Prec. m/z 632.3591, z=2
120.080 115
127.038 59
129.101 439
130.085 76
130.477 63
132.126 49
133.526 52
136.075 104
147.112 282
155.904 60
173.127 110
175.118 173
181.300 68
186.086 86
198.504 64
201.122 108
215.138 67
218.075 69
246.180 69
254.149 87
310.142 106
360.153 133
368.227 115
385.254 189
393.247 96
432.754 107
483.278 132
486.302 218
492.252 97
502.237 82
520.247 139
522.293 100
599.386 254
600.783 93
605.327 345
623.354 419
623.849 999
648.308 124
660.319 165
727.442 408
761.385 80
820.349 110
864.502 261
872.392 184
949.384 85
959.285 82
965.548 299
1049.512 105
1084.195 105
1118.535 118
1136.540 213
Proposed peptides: {"QGITHQITPLR": "99%"}
Mods: none | Molecular formula: C55H94N18O16 | Precursor mass error: -4.6 ppm | Bonds covered: 8 of 10 | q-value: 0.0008 | Protein's organism: Flavobacterium johnsoniae | Observed mass: 1262.704 Da
Matched peaks:
mz,ion
623.849,prec-NH3++
623.354,prec-H2O++
727.442,y6
965.548,y8
864.502,y7
599.386,y5
486.302,y4
385.254,y3
175.118,y1
520.247,b5-NH3
483.278,y8++
648.308,b6-NH3
368.227,y3-NH3
432.754,y7++
186.086,b2
761.385,b7-NH3
215.138,internal IT

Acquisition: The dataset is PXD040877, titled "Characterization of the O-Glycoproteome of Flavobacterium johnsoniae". Organism: Flavobacterium johnsoniae UW101. Sample conditions: strain: UW101; material: soluble fraction; extract: SDS-PAGE gel bands, trypsin digest. Digestion was done with trypsin. MS used: Orbitrap Fusion Lumos.